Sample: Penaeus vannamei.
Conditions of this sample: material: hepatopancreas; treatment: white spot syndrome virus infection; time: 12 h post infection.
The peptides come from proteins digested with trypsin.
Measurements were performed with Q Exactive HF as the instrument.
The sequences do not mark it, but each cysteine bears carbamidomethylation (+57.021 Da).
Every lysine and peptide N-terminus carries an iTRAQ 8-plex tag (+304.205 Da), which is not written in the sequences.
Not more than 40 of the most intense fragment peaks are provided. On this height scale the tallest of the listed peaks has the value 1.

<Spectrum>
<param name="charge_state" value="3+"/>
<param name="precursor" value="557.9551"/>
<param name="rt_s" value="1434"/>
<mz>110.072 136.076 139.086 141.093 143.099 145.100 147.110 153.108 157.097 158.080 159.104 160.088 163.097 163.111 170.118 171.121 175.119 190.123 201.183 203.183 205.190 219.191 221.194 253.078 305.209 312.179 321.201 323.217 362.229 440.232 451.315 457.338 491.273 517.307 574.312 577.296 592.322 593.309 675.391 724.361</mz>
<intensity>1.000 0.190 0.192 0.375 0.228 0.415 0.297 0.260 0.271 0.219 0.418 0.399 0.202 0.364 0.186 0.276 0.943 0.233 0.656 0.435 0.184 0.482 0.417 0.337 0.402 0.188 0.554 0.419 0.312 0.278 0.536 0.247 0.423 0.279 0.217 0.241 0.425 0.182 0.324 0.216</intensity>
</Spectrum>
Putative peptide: GETLQDFHQHR
How sure: almost certain
Modified residues: only the fixed ones; Elemental formula: C65[13C]7H110N23[15N]O22; Calculated monoisotopic mass: 1670.8432 Da; Intensity explained: 30%; Backbone bonds with an ion: 8 of 10; Source protein: Ubiquitin carboxyl-terminal hydrolase 32 (C7M84_001651, A0A423TT38); Organism: Penaeus vannamei
Fragment matches:
- imm. H, 110.072
- y1, 175.119
- b3, 592.322
- b2, 491.273
- b1, 362.229
- y3, 440.232
- y4, 577.296
- b3-H2O, 574.312
- y5, 724.361
- y2, 312.179